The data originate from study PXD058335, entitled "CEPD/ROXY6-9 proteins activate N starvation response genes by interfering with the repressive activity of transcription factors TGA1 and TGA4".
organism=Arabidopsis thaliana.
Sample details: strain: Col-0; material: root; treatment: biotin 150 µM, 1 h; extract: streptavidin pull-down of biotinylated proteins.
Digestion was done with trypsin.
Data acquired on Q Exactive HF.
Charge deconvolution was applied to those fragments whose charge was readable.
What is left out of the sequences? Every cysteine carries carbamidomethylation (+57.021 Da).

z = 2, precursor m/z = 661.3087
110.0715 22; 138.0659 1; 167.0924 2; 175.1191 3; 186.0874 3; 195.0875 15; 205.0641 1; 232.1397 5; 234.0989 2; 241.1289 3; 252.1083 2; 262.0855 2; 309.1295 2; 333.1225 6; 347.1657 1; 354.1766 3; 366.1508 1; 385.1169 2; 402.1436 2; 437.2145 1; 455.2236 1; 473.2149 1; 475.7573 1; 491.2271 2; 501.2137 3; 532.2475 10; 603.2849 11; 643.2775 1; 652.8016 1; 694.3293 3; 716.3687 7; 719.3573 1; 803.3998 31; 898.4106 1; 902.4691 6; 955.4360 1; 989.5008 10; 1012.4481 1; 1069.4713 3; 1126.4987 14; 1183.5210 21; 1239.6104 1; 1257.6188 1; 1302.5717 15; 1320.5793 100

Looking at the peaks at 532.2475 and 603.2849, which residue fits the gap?
The match is alanine (A): gap 71.0374, residue mass 71.0371.

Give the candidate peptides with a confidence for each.
AGGM[+15.9949]SVSLAGQDGR (prob. 0.99)

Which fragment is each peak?
ion	m/z
y1	175.1191
b3	186.0874
y2	232.1397
int(GGM[+15.9949])	262.0855
b4	333.1225
y3	347.1657
b5-H2O	402.1436
b6-CH4SO	455.2236
b6-H2O	501.2137
y5	532.2475
y6	603.2849
parent-NH3++	652.8016
y7	716.3687
y8	803.3998
y9	902.4691
y10	989.5008

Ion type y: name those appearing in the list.
y1, y2, y3, y5, y6, y7, y8, y9 and y10.

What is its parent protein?
AT-hook motif nuclear-localized protein 4 (AHL4, Q9FHM5), residues 257 to 270 (shared; other genes: 2).

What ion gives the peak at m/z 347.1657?
Ion: y3. m/z: 347.1657. Corresponds to the last 3 residues (DGR), charge 1+.

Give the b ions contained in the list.
b3 and b4.